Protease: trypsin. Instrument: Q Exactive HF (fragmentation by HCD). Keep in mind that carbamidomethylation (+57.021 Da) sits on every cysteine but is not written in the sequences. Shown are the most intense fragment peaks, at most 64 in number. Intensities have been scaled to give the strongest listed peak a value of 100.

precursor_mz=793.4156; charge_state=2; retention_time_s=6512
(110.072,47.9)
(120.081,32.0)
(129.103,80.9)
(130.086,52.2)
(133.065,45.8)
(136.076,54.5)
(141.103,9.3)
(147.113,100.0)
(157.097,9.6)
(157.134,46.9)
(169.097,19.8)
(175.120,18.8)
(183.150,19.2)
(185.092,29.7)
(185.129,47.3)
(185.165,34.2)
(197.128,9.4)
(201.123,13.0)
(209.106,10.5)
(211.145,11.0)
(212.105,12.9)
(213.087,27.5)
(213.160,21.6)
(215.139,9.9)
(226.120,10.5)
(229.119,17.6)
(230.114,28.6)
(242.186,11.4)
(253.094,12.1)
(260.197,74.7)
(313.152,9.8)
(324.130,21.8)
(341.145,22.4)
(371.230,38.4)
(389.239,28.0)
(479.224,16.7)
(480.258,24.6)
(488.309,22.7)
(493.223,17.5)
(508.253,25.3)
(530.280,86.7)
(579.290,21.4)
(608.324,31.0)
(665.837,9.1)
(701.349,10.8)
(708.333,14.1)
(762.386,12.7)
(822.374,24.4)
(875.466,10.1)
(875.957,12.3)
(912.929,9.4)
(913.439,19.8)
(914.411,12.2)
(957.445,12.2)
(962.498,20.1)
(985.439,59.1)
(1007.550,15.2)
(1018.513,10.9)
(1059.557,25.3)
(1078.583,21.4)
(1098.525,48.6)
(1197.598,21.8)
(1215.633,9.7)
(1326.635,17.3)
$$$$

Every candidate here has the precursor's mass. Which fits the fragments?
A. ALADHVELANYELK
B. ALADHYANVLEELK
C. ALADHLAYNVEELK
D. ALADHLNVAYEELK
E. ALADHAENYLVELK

E.

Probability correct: 0.99
Annotated peaks:
- H immonium, 110.072
- y1-H2O, 129.103
- y1-NH3, 130.086
- Y immonium, 136.076
- y1, 147.113
- a2, 157.134
- b2, 185.129
- int(LV-CO), 185.165
- int(VE-CO), 201.123
- int(LV), 213.160
- int(VE), 229.119
- y2-H2O, 242.186
- int(DH), 253.094
- y2, 260.197
- int(ADH), 324.130
- y3-H2O, 371.230
- y3, 389.239
- a5, 480.258
- y4, 488.309
- b9^2+, 493.223
- b5, 508.253
- b6, 579.290
- y10^2+, 608.324
- y11^2+, 665.837
- y12^2+, 701.349
- b7, 708.333
- b8, 822.374
- a9, 957.445
- b9, 985.439
- y8, 1007.550
- y9, 1078.583
- b10, 1098.525
- b11, 1197.598
- y10, 1215.633
- b12, 1326.635